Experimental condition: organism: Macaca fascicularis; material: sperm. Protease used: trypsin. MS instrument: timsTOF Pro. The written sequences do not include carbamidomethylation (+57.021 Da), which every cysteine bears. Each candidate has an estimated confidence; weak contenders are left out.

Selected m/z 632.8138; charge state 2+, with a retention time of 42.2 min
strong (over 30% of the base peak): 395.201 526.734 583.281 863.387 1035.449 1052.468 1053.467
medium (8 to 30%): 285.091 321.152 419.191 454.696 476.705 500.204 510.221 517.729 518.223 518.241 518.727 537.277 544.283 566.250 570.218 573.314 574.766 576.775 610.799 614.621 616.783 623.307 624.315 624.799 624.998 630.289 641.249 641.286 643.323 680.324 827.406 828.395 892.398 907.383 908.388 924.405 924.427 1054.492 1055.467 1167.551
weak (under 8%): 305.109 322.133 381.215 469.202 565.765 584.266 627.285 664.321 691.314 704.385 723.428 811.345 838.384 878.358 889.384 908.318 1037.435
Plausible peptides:
  VLQD[-18.0106]FGLDGYR | strong
Mods: dehydration on D4
Precursor mass error: -9.3 ppm
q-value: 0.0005
Neutral mass: 1263.613 Da
Order taken from the database: G9-R11
Peaks accounted for: {"321.15": "y(2)-17", "395.20": "y(3)", "510.22": "y(4)", "517.73": "y(9)-18(2+)", "518.22": "y(9)-17(2+)", "526.73": "y(9)(2+)", "574.77": "y(10)-17(2+)", "583.28": "y(10)(2+)", "623.31": "y(5)", "624.32": "prec-17(2+)", "680.32": "y(6)", "827.41": "y(7)", "907.38": "y(8)-17", "924.43": "y(8)", "1035.45": "y(9)-17", "1052.47": "y(9)"}